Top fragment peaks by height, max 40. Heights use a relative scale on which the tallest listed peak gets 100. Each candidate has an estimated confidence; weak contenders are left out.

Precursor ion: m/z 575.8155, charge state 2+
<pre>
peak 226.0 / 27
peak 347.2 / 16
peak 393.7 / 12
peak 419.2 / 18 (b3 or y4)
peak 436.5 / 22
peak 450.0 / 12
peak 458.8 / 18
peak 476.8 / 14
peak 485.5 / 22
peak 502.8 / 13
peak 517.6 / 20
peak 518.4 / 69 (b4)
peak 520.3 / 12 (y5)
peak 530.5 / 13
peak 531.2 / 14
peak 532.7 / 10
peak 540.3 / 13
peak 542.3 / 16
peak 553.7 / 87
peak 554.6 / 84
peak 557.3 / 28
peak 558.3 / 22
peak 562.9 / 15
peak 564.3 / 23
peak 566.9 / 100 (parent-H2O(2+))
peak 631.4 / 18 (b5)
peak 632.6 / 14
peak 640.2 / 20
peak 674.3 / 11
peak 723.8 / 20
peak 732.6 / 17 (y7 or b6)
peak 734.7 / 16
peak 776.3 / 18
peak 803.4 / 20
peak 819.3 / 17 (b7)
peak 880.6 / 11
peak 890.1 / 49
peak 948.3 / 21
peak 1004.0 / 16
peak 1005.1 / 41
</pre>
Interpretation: DRFVITSANK (99%)
Elemental formula: C50H83N15O16 | Precursor error: +1.9 ppm | Backbone bonds with an ion: 3 of 9 | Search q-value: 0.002 | Protein: Carbohydrate ABC transporter substrate-binding protein (CUT1 family) (C8U37_11028, A0A2T5IJY1) | Protein positions: 351-360 | Protein's organism: Trichococcus patagoniensis | Precursor neutral mass: 1149.616 Da | Stretches of unproven order: D1-V4, T6-S7, A8-K10

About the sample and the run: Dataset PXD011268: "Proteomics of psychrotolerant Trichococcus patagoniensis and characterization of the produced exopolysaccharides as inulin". Species sampled: Trichococcus patagoniensis. Digestion: trypsin. Acquisition: CID on LTQ Orbitrap. Fragment tolerance: 0.5 m/z.